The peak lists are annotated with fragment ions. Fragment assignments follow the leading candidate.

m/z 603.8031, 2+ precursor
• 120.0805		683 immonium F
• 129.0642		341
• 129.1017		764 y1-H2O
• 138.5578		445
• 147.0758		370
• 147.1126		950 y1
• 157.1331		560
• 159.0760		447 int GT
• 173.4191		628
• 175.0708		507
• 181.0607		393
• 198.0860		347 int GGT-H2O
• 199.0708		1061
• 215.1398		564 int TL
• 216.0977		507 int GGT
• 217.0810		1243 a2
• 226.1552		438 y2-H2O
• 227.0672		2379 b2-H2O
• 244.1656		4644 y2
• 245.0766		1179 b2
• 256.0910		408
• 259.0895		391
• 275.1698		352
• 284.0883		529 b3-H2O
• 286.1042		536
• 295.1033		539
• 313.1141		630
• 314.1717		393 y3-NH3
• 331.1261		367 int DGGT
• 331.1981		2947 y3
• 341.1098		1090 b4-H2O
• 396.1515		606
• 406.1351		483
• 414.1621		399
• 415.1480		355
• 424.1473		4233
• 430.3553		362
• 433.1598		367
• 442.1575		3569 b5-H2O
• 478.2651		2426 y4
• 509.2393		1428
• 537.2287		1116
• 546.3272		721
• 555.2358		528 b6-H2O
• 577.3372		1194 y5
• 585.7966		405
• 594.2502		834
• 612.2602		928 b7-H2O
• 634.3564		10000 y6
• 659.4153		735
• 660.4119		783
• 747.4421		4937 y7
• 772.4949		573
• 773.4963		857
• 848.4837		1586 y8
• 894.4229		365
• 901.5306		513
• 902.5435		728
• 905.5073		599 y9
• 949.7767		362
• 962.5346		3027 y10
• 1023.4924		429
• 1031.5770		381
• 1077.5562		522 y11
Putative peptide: EDGGTLGVFSPK (0.99)
Modifications: none
Calculated monoisotopic mass: 1205.5928 Da
Explained intensity: 67%
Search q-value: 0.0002

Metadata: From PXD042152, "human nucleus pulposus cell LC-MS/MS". Organism: Homo sapiens. Sample conditions: material: nucleus pulposus cells; treatment: antibody immunoprecipitation; extract: co-immunoprecipitate, SDS-PAGE in-gel digest. Digest: trypsin. Precursors were fragmented using HCD; instrument: Q Exactive.